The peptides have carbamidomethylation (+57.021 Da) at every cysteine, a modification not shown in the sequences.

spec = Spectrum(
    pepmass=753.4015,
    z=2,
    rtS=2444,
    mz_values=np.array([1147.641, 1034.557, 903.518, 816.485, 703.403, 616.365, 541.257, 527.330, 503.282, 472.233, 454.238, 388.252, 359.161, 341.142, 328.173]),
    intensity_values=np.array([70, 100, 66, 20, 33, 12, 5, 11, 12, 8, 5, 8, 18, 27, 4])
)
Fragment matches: y3 at 388.252, y4 at 503.282, y5 at 616.365, y6 at 703.403, y7 at 816.485, y8 at 903.518, y9 at 1034.557, y10 at 1147.641, b4 at 359.161, b5 at 472.233, b4-H2O at 341.142, b5-H2O at 454.238
First choice: DGSVLMSISLDQLK (high, 99%)
Modifications: none
Mass error: +5.1 ppm
Explained intensity: 95%
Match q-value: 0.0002

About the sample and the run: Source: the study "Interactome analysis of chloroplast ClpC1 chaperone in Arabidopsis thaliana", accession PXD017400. organism=Arabidopsis thaliana. The protease here was trypsin. Acquisition instrument: Q Exactive.